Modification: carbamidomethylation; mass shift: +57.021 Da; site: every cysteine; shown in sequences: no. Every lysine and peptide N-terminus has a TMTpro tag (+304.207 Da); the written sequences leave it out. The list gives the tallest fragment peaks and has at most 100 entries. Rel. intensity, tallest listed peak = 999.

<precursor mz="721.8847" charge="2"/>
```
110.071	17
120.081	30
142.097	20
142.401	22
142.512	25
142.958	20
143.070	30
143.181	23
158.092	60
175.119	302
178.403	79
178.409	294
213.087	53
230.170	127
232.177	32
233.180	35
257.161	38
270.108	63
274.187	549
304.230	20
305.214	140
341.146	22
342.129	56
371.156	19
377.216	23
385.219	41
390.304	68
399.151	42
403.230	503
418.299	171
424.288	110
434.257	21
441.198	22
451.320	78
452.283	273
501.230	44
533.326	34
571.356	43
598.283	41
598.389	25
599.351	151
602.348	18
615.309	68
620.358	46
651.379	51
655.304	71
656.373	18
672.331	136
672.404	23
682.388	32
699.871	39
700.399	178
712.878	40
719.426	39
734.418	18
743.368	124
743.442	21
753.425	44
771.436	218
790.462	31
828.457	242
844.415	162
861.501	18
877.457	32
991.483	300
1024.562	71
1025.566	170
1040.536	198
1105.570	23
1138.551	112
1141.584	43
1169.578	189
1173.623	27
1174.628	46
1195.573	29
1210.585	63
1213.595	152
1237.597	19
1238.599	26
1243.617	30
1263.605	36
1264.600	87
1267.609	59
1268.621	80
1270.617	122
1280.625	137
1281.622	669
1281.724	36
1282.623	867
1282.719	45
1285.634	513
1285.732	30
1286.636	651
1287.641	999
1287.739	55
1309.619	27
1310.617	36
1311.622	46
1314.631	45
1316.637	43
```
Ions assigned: y2 = 274.187 | y3 = 403.230 | y1 = 175.119 | y9 = 991.483 | b1 = 452.283 | b5 = 828.457 | b4 = 771.436 | b7 = 1040.536 | b8 = 1169.578 | b3 = 700.399 | y8 = 844.415 | b2 = 599.351 | intact tag = 305.214 | y6 = 672.331 | y7 = 743.368 | a1 = 424.288 | y6-NH3 = 655.304 | y5 = 615.309 | internal-GPD = 270.108 | y1-NH3 = 158.092 | internal-PDE = 342.129 | y4-NH3 = 501.230 | b4-H2O = 753.425 | a8 = 1141.584 | a2 = 571.356 | internal-GPDE = 399.151 | y3-H2O = 385.219 | y5-NH3 = 598.283 | precursor-H2O++ = 712.878 | y2-NH3 = 257.161 | b3-H2O = 682.388 | immonium F = 120.081 | a3 = 672.404 | internal-PDEV = 441.198 | internal-AGPD = 341.146 | a4 = 743.442
Peptide call: FFTAGPDEVR
Match probability: 99%
Formula: C60[13C]7H100N14[15N]2O19
Theoretical neutral mass: 1441.7526 Da
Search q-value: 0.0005
Source protein: Obg-like ATPase 1 (OLA1, Q9NTK5)
Taxon: Homo sapiens
Peptide ends: one end was not made by the enzyme

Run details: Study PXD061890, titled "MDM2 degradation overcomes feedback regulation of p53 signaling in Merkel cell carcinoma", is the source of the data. The biological material was derived from Homo sapiens. enzyme=trypsin. The measurements used Orbitrap Fusion Lumos as the mass spectrometer and HCD for fragmentation.